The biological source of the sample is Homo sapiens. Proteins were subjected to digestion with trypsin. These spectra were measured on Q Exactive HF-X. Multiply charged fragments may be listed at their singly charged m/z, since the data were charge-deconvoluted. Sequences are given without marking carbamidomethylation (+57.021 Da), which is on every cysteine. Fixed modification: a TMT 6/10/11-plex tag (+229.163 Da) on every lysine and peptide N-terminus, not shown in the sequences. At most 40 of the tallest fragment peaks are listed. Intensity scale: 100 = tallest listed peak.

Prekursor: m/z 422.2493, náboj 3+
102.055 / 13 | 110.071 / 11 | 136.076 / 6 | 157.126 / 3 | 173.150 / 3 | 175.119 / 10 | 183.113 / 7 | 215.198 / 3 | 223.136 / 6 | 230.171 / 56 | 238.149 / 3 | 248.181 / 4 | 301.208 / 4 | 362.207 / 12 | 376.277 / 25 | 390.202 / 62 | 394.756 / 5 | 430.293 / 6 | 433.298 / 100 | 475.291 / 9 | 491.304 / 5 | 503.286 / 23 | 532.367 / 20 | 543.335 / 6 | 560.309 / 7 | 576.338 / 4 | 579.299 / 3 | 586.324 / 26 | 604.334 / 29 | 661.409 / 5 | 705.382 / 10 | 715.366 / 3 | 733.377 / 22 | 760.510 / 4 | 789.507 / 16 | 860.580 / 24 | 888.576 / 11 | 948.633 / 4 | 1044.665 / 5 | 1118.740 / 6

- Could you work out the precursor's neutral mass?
  1263.726 Da = 3 × (m/z − 1.00728).

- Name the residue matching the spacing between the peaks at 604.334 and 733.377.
  They sit 129.043 apart, and that matches glutamate (E) (residue mass 129.043).

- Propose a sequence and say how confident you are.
    CLTEVGK (confident)

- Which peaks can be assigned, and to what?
  y2 at 433.298 | b1 at 390.202 | tag ion at 230.171 | b3 at 604.334 | b3-H2O at 586.324 | y1 at 376.277 | b2 at 503.286 | b4 at 733.377 | y3 at 532.367 | immonium E at 102.055 | a1 at 362.207 | a4 at 705.382 | a2 at 475.291 | y4 at 661.409 | a3 at 576.338 | b4-H2O at 715.366

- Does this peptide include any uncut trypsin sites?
  There are none.

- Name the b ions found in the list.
  b1, b2, b3 and b4.

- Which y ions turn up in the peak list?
  y1, y2, y3 and y4.

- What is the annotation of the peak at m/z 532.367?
  m/z 532.367 corresponds to y3, i.e. the last 3 residues (VGK), charge 1+.